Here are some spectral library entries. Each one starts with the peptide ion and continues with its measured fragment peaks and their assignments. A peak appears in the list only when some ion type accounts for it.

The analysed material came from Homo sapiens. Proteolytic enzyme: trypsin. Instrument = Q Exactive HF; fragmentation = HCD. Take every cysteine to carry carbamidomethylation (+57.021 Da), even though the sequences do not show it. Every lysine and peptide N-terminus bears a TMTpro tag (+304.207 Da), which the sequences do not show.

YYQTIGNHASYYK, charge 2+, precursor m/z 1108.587
BEGIN PEAKS
110.072 8.0 "Imm-H"
305.215 39.9 "intact tag"
309.131 3.5 "internal GNH"
380.167 3.8 "internal GNHA"
440.283 36.5 "a1"
451.320 99.3 "y1"
468.278 100.0 "b1"
603.347 16.3 "a2"
614.384 72.9 "y2"
631.342 53.5 "b2"
641.331 7.0 "b8(2+)"
676.851 5.9 "b9(2+)"
711.362 6.3 "b10-H2O(2+)"
720.368 7.0 "b10(2+)"
729.393 3.6 "y10(2+)"
731.406 12.2 "a3"
759.401 66.7 "b3"
777.449 38.0 "y3"
792.894 5.2 "b11-H2O(2+)"
832.454 9.8 "a4"
842.438 17.3 "b4-H2O"
846.471 4.0 "y4-H2O"
860.449 62.8 "b4"
864.480 75.1 "y4"
874.951 4.7 "y12(2+)"
935.517 60.3 "y5"
945.539 12.7 "a5"
955.524 19.7 "b5-H2O"
973.534 38.0 "b5"
1030.556 21.3 "b6"
1072.577 40.4 "y6"
1099.580 16.3 "precursor-H2O(2+)"
1100.078 34.7 "precursor-NH3(2+)"
1116.602 6.7 "a7"
1144.598 41.9 "b7"
1169.590 5.2 "y7-NH3"
1186.621 13.3 "y7"
1225.624 4.0 "y8-H2O"
1226.610 8.0 "y8-NH3"
1243.640 53.0 "y8"
1253.661 14.8 "a8"
1264.634 4.6 "b8-NH3"
1281.658 34.6 "b8"
1324.701 3.7 "a9"
1325.706 4.1 "a9+i"
1335.669 4.9 "b9-NH3"
1352.695 20.0 "b9"
1356.727 15.4 "y9"
1421.716 6.9 "b10-H2O"
1439.731 14.9 "b10"
1457.771 15.5 "y10"
1568.809 7.3 "y11-NH3"
1584.772 6.3 "b11-H2O"
1602.791 7.5 "b11"
1737.855 4.2 "a12"
1748.893 11.4 "y12"
1765.854 11.4 "b12"
END PEAKS
Reliability: 99%

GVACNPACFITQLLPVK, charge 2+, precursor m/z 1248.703
BEGIN PEAKS
120.081 1.9 "Imm-F"
230.114 2.2 "internal TQ"
305.215 4.4 "intact tag"
329.128 1.8 "internal PAC"
343.198 2.6 "internal ITQ"
362.236 7.5 "b1"
421.192 1.0 "internal CFI"
433.310 4.8 "a2"
451.321 35.1 "y1"
456.282 1.0 "internal ITQL"
461.305 12.3 "b2"
476.197 2.4 "internal PACF"
504.348 1.4 "a3"
532.342 11.0 "b3"
550.389 2.9 "y2"
589.282 2.5 "internal PACFI"
629.433 1.6 "y3-H2O"
647.442 100.0 "y3"
664.378 3.6 "a4"
690.329 1.2 "internal PACFIT"
692.373 10.0 "b4"
760.527 19.6 "y4"
778.422 4.8 "a5"
806.417 35.8 "b5"
873.612 5.1 "y5"
903.471 3.3 "b6"
946.510 2.1 "a7"
957.480 1.6 "b7-NH3"
974.507 11.7 "b7"
984.646 1.9 "y6-NH3"
1001.667 2.0 "y6"
1102.717 5.1 "y7"
1106.542 3.3 "a8"
1134.537 9.7 "b8"
1215.802 1.5 "y8"
1253.610 2.4 "a9"
1281.607 7.8 "b9"
1366.692 1.3 "a10"
1394.691 7.9 "b10"
1477.727 1.5 "b11-H2O"
1495.738 3.9 "b11"
1605.789 2.6 "b12-H2O"
1623.796 4.5 "b12"
1691.004 1.5 "y12"
1736.882 5.4 "b13"
1849.963 4.3 "b14"
END PEAKS
Reliability: 99%

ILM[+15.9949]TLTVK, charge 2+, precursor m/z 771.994
BEGIN PEAKS
305.214 37.1 "intact tag"
390.304 57.3 "a1"
418.299 100.0 "b1"
451.320 77.0 "y1"
503.387 9.9 "a2"
531.383 47.5 "b2"
550.389 28.0 "y2"
614.420 16.9 "b3-CH4SO"
634.409 1.7 "y3-NH3"
651.436 38.5 "y3"
678.418 10.3 "b3"
715.467 14.1 "b4-CH4SO"
739.994 98.1 "precursor-CH4SO(2+)"
751.469 2.1 "a4"
761.456 2.5 "b4-H2O"
762.986 1.8 "precursor-H2O(2+)"
764.526 19.6 "y4"
779.465 10.5 "b4"
828.552 15.1 "b5-CH4SO"
847.558 2.0 "y5-H2O"
848.544 4.9 "y5-NH3"
864.553 3.5 "a5"
865.568 18.3 "y5"
892.552 9.5 "b5"
929.600 13.8 "b6-CH4SO"
948.606 18.6 "y6-CH4SO"
975.585 5.6 "b6-H2O"
993.599 8.0 "b6"
1012.600 4.9 "y6"
1028.667 5.9 "b7-CH4SO"
1061.691 25.1 "y7-CH4SO"
1074.654 6.5 "b7-H2O"
1092.668 4.2 "b7"
1125.691 4.9 "y7"
END PEAKS
Reliability: 99%

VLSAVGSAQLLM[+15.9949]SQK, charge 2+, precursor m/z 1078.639
BEGIN PEAKS
305.215 27.3 "intact tag"
376.288 31.0 "a1"
404.283 100.0 "b1"
451.320 50.2 "y1"
489.373 3.5 "a2"
517.368 49.1 "b2"
561.367 2.8 "y2-H2O"
562.352 5.2 "y2-NH3"
576.404 3.4 "a3"
579.379 21.6 "y2"
586.390 5.5 "b3-H2O"
604.400 39.8 "b3"
647.442 8.2 "a4"
648.399 1.9 "y3-H2O"
649.386 2.0 "y3-NH3"
657.426 13.3 "b4-H2O"
666.412 48.4 "y3"
675.437 54.1 "b4"
746.510 9.6 "a5"
749.449 36.8 "y4-CH4SO"
774.506 59.9 "b5"
813.447 18.3 "y4"
831.527 16.8 "b6"
862.533 22.4 "y5-CH4SO"
890.565 4.2 "a7"
900.547 4.1 "b7-H2O"
918.560 18.5 "b7"
926.532 15.4 "y5"
961.604 2.3 "a8"
971.587 10.4 "b8-H2O"
975.618 15.8 "y6-CH4SO"
989.597 14.0 "b8"
1039.615 8.7 "y6"
1046.637 84.8 "precursor-CH4SO(2+)"
1069.631 5.2 "precursor-H2O(2+)"
1070.129 8.3 "precursor-NH3(2+)"
1089.664 3.0 "a9"
1103.676 7.1 "y7-CH4SO"
1117.656 31.2 "b9"
1167.674 6.2 "y7"
1174.716 7.6 "y8-CH4SO"
1202.744 2.5 "a10"
1230.740 23.2 "b10"
1238.714 3.7 "y8"
1261.744 6.0 "y9-CH4SO"
1315.826 2.2 "a11"
1318.767 23.6 "y10-CH4SO"
1325.741 3.0 "y9"
1343.825 17.1 "b11"
1382.765 14.1 "y10"
1417.838 8.5 "y11-CH4SO"
1426.862 5.8 "b12-CH4SO"
1481.834 5.0 "y11"
1488.873 5.9 "y12-CH4SO"
1552.868 2.8 "y12"
1575.909 7.4 "y13-CH4SO"
1639.898 3.9 "y13"
1641.942 2.0 "b14-CH4SO"
1688.989 9.8 "y14-CH4SO"
1752.988 4.5 "y14"
END PEAKS
Reliability: 99%